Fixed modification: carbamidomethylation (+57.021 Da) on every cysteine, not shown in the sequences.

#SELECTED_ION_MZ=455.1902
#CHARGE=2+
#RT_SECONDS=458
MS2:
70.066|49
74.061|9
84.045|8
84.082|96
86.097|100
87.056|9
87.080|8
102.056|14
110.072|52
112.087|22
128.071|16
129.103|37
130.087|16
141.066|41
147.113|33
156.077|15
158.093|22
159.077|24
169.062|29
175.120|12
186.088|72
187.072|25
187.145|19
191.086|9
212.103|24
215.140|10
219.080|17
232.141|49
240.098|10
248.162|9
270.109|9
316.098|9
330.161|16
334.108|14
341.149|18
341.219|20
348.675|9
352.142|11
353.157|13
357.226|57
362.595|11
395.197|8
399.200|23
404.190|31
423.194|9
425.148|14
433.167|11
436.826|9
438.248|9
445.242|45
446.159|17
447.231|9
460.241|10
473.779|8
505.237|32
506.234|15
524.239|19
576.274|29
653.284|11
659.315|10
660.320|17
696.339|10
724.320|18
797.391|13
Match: GEM[Oxidation]ATGN[Deamidated]GR
Confidence: firm, 99%
Lower-ranked matches: none in contention
PTMs: oxidation on M3 and deamidation on N7
Calculated monoisotopic mass: 908.3658 Da
Error: +0.1 ppm
Explained intensity: 27%
Bond coverage: 6 of 8
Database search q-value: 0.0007
From protein: Prefoldin subunit 3 (VBP1, P61758)
Residues: 11-19
Taxon: Homo sapiens
Residues the ladder does not order: G1-E2, G6-N7
Marked peaks: 74.061 (immonium T), 84.045 (immonium E-H2O), 102.056 (immonium E), 112.087 (immonium R-NH3), 158.093 (y1-NH3), 159.077 (a2), 169.062 (b2-H2O), 175.120 (y1), 187.072 (b2), 232.141 (y2), 270.109 (b3-CH4SO), 316.098 (b3-H2O), 334.108 (b3), 341.149 (b4-CH4SO), 353.157 (y7-H2O²⁺), 404.190 (y4), 423.194 (prec-CH4SO²⁺), 505.237 (y5), 576.274 (y6), 659.315 (y7-CH4SO)

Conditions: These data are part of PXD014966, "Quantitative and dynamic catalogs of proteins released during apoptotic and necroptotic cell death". The sample was sourced from Homo sapiens. The sample: time: 7 h; method: label-free. Digestion was done with trypsin. Fragmentation = HCD.